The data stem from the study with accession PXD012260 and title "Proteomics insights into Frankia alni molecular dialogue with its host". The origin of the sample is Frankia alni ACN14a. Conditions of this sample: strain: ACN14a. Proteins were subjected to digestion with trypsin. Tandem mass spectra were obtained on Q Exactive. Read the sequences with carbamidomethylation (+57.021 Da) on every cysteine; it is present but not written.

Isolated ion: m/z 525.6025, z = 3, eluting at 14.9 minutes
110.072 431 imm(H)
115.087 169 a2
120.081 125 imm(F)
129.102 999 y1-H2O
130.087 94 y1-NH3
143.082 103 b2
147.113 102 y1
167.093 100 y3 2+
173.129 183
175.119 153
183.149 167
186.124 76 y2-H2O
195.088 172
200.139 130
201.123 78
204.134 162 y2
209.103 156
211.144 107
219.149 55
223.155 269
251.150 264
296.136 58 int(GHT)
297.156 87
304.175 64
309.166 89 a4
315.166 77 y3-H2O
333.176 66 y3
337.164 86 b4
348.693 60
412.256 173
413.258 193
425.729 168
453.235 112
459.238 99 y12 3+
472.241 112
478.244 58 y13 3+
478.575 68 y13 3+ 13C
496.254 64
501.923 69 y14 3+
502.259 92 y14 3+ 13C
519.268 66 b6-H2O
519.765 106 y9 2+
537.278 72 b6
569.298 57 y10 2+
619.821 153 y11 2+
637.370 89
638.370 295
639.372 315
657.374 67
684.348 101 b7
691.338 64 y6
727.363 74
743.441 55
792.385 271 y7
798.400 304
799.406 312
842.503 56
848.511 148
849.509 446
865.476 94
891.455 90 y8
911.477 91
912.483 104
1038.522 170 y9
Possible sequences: {"AAGHTVFVTSRDEGK": "99%"}
Molecular formula: C67H107N21O23
Calculated mass: 1573.7849 Da
Bond coverage: 12 of 14
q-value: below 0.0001
Protein: Zinc-containing alcohol dehydrogenase (FRAAL5983, Q0RD65)
Taxon: Frankia alni
Precursor neutral mass: 1573.786 Da